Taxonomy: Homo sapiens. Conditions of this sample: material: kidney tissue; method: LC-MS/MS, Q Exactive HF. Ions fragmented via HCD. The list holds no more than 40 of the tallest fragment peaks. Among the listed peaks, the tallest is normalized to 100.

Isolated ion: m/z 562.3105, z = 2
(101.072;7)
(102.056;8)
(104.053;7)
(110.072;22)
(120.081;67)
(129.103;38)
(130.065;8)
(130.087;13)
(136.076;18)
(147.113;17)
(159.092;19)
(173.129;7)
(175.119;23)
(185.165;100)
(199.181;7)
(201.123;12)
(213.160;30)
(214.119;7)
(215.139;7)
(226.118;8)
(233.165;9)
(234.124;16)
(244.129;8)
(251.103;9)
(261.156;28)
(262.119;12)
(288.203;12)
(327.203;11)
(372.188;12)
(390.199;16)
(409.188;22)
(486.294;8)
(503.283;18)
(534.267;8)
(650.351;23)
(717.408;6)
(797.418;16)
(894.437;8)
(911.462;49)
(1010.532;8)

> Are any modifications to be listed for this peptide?
No, none to report.

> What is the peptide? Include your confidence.
LVNFFLENK (almost certain)

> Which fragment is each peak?
  185.165 a2+
  120.081 imm. F
  911.462 y7+
  129.103 y1-H2O+
  213.160 b2+
  261.156 y2+
  650.351 y5+
  409.188 int(NFF)
  503.283 y4+
  147.113 y1+
  234.124 int(NF-CO)
  797.418 y6+
  390.199 y3+
  130.087 y1-NH3+
  372.188 y3-H2O+
  262.119 int(NF)
  327.203 b3+
  894.437 y7-NH3+
  102.056 imm. E
  1010.532 y8+
  244.129 y2-NH3+
  214.119 int(VN)

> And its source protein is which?
FHF complex subunit HOOK interacting protein 2A (FHIP2A, Q5W0V3), residues 168 to 176.

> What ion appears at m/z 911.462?
m/z 911.462: y7+, the last 7 residues (NFFLENK), charge 1+.

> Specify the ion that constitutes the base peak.
The m/z 185.165 peak is a2+, meaning the first 2 residues (LV), charge 1+, minus CO.